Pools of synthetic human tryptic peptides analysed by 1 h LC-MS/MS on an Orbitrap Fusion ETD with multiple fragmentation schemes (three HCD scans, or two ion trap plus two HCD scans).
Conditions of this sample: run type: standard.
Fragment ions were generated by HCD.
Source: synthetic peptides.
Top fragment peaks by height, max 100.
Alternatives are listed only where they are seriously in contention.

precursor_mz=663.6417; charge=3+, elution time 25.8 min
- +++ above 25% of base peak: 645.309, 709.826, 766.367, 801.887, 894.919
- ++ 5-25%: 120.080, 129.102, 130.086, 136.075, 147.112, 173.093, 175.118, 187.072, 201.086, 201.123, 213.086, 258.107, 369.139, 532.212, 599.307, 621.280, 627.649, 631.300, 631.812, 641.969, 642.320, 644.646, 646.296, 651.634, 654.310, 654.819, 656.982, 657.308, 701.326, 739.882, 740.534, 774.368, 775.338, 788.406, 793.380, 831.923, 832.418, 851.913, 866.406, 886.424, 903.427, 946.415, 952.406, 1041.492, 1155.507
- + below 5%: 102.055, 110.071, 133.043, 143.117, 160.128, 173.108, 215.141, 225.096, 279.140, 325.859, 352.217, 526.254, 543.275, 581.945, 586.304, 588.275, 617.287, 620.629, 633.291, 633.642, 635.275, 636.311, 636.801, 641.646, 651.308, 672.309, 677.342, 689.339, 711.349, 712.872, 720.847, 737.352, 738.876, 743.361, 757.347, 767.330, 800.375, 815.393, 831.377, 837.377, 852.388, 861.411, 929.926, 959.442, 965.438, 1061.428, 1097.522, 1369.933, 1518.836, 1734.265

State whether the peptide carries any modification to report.
Yes, specifically carbamidomethylation on C10.

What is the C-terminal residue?
The residue is arginine (R).

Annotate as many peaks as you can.
y1 +R = 175.118, y11^2+ = 645.309, y12^2+ +E = 709.826, y13^2+ +L = 766.367, y14^2+ +A = 801.887, y15^2+ +E = 866.406, y16^2+ +G = 894.919, y17^2+ +E = 959.442, b2 +AE = 201.086, b3 +G = 258.107, y9-H2O^2+ = 543.275, y14-NH3^2+ = 793.380, b4-H2O = 369.139, a2 = 173.093, internal-EG = 187.072, imm E = 102.055, imm C(cam) = 133.043

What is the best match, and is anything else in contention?
1) AEGEALEGEC[Carbamidomethyl]QGLEARNR (0.99)

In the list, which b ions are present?
b2 and b3.

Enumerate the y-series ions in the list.
y1, y11, y12, y13, y14, y15, y16 and y17.

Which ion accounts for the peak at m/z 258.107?
The signal at m/z 258.107 corresponds to b3, namely the first 3 residues (AEG), charge 1+.